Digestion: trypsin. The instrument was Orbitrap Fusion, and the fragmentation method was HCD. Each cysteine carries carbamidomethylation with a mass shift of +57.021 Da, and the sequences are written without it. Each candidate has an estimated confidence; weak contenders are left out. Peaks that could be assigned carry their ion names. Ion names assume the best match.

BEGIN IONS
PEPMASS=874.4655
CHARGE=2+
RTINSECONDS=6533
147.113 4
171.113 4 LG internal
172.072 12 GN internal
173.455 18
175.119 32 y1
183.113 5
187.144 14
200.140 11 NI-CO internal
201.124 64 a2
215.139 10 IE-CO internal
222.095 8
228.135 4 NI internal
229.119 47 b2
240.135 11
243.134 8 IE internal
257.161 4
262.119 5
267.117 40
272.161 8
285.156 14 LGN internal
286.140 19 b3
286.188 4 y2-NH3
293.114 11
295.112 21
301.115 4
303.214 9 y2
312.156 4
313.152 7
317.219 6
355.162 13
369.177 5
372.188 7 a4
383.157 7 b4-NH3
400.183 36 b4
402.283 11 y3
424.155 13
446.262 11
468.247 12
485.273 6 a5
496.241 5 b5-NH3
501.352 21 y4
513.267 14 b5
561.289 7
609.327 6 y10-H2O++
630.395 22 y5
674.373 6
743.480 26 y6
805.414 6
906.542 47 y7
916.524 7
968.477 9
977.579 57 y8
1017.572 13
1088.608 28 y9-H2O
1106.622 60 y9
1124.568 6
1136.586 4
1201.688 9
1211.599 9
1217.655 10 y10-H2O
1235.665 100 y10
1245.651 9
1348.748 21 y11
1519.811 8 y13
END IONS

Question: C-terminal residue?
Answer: Arginine (R)

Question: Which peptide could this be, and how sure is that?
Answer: DLGNIEEAYIEVVKR
Match confidence: 99%
Other contenders: nothing close
Likely interfering peptide: MYEISGVYMLDEGLK (2+), giving y1 147.113, b2 295.112, y3 317.219, b3 424.155, y4 446.262, y5 561.289, y6 674.373, y7 805.414, y8 968.477, y10 1124.568, y11 1211.599